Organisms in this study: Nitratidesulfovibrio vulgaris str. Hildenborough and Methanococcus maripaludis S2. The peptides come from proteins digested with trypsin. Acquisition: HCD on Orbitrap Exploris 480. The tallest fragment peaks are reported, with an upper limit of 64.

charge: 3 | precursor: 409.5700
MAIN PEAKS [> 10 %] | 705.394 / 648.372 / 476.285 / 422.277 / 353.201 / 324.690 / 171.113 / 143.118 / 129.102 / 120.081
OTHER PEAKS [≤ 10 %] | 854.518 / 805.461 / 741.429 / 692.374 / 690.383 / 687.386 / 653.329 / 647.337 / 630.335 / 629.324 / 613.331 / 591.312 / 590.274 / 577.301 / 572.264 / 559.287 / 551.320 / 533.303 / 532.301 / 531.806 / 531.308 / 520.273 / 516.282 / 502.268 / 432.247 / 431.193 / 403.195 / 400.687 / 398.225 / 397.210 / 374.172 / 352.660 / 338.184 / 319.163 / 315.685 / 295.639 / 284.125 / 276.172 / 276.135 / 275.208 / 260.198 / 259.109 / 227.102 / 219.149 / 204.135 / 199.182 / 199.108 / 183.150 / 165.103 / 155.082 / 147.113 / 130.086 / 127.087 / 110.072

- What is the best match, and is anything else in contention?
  {"FQPLKHSELK": "confident, 99%"}

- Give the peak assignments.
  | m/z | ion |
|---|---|
| 120.081 | immonium F |
| 129.102 | y1-H2O |
| 476.285 | y8²⁺ |
| 147.113 | y1 |
| 130.086 | y1-NH3 |
| 741.429 | y6 |
| 613.331 | y5 |
| 276.135 | b2 |
| 854.518 | y7 |
| 260.198 | y2 |
| 259.109 | b2-NH3 |
| 110.072 | immonium H |
| 531.806 | y9-NH3²⁺ |
| 531.308 | y9-H2O²⁺ |

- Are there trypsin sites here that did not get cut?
  After K5; 1 in total.

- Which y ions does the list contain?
  y1, y2, y5, y6, y7 and y8.

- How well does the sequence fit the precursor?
  The theoretical value, m/z 409.5679, yields a relative error of +5.1 ppm.

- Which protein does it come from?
  Protein MMP0546 (MMP0546, Q6LZS7, Methanococcus maripaludis), residues 86 to 95.